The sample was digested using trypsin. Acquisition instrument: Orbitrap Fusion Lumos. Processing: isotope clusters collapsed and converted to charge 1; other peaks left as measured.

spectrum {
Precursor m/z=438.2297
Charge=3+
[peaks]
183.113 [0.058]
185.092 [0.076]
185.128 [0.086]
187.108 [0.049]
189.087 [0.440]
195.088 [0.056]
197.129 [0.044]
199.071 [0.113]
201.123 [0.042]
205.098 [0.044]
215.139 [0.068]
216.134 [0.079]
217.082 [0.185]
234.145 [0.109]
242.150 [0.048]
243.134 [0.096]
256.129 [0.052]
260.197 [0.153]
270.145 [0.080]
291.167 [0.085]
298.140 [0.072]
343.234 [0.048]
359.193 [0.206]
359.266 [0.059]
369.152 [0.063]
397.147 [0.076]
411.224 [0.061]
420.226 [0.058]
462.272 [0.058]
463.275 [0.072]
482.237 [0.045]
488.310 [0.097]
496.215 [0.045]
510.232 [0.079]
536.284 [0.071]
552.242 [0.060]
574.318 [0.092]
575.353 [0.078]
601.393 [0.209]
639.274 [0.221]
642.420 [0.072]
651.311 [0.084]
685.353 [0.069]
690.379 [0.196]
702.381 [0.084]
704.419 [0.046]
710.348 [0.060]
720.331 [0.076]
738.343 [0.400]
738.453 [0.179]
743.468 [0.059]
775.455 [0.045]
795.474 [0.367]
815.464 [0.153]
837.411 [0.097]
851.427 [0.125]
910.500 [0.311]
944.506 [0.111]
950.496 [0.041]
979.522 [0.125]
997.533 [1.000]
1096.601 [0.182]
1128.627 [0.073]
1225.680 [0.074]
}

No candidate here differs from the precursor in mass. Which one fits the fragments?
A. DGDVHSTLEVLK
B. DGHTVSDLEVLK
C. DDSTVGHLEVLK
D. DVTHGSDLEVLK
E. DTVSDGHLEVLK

The peptide is DTVSDGHLEVLK (E).

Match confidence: confident, 99%
Peak identities: 260.197 is y2; 359.266 is y3; 488.310 is y4; 601.393 is y5; 738.453 is y6; 795.474 is y7; 910.500 is y8; 997.533 is y9; 1096.601 is y10; 217.082 is b2; 979.522 is y9-H2O; 199.071 is b2-H2O; 298.140 is b3-H2O; 189.087 is a2; 183.113 is int(TV-H2O); 187.108 is int(VS); 195.088 is int(GH); 201.123 is int(TV); 215.139 is int(LE-CO); 243.134 is int(LE); 397.147 is int(SDGH)